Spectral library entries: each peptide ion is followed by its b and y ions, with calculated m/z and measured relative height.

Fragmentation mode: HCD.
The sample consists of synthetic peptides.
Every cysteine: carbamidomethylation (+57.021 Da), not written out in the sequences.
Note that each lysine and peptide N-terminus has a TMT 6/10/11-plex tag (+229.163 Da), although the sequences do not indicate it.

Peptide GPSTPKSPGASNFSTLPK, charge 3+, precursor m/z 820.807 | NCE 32
'287.192': 115 b1, '376.276': 77 y1, '473.328': 1000 y2, '513.821': 154 b6²⁺, '557.337': 346 b7²⁺, '572.324': 154 b4, '586.413': 115 y3, '634.374': 77 b9²⁺, '669.893': 192 b10²⁺, '674.377': 38 y11²⁺
'687.460': 77 y4, '713.409': 115 b11²⁺, '770.430': 231 b12²⁺, '774.492': 192 y5, '843.964': 192 b13²⁺, '887.480': 154 b14²⁺, '921.561': 38 y6, '938.004': 192 b15²⁺, '945.048': 115 y14²⁺, '994.546': 192 b16²⁺
'995.572': 77 y15²⁺, '1035.604': 38 y7, '1087.615': 77 y17²⁺, '1113.667': 38 b7, '1347.747': 38 y11

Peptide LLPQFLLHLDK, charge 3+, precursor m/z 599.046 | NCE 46
'343.254': 470 b1, '371.226': 70 y4²⁺, '376.276': 440 y1, '456.338': 1000 b2, '491.303': 400 y2, '553.391': 40 b3, '604.387': 370 y3, '681.450': 550 b4, '741.446': 140 y4, '828.518': 230 b5
'854.530': 40 y5, '941.602': 80 b6, '1054.686': 20 b7

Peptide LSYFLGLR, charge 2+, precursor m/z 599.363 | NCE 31
'175.119': 960 y1, '288.203': 30 y2, '343.254': 430 b1, '345.224': 60 y3, '430.286': 190 b2, '458.309': 60 y4, '593.350': 290 b3, '605.377': 100 y5, '740.418': 580 b4, '768.440': 150 y6
'853.502': 540 b5, '855.472': 860 y7, '910.524': 1000 b6, '1023.608': 520 b7